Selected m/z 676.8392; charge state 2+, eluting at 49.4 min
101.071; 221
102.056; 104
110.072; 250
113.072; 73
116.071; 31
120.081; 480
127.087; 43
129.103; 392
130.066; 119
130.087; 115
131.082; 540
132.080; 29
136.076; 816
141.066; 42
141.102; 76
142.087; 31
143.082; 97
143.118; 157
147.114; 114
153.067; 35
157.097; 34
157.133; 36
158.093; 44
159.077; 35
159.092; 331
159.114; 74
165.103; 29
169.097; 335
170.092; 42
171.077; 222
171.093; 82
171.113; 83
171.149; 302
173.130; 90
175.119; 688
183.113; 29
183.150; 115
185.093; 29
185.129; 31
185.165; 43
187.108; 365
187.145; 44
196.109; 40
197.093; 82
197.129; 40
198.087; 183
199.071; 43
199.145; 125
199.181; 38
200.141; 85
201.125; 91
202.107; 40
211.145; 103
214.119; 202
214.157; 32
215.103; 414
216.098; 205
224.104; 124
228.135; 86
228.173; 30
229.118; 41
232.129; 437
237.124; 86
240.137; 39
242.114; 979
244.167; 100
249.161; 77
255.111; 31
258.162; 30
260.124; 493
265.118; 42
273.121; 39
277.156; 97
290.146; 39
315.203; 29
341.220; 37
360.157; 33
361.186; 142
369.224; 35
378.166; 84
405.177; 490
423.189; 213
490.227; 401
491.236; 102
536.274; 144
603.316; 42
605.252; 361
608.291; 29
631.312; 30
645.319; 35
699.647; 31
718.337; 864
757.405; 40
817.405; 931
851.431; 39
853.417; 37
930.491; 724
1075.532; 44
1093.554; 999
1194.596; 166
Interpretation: [+57.0215]-TTYLVLDEADR
Confidence: 85%
Not ruled out: none
PTMs: carbamidomethylation on the N-terminus | Chemical formula: C58H93N15O22 | Mass error: +1.4 ppm | Matched intensity: 58% | Cleavages seen: 10 of 10 | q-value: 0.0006 | Organism: Homo sapiens | Stretches of unproven order: none
Peaks accounted for: [(102.06, "immonium E"), (131.08, "a1"), (136.08, "immonium Y"), (158.09, "y1-NH3"), (159.08, "b1"), (175.12, "y1"), (201.13, "LD-CO internal"), (229.12, "LD internal"), (232.13, "a2"), (237.12, "TY-CO internal"), (242.11, "b2-H2O"), (249.16, "YL-CO internal"), (260.12, "b2"), (265.12, "TY internal"), (273.12, "y2-NH3"), (277.16, "YL internal"), (290.15, "y2"), (361.19, "y3"), (405.18, "b3-H2O"), (423.19, "b3"), (490.23, "y4"), (536.27, "b4"), (605.25, "y5"), (718.34, "y6"), (817.41, "y7"), (930.49, "y8"), (1093.55, "y9"), (1194.60, "y10")]

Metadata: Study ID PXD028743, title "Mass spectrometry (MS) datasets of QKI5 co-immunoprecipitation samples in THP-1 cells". Biological source: Homo sapiens. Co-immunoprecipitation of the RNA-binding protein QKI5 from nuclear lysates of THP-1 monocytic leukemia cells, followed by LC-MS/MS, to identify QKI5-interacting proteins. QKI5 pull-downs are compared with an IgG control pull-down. Sample details: strain: THP-1; material: nuclear lysate; treatment: anti-QKI5 immunoprecipitation. Enzyme used for proteolysis: trypsin. Instrument: Q Exactive (fragmentation by HCD).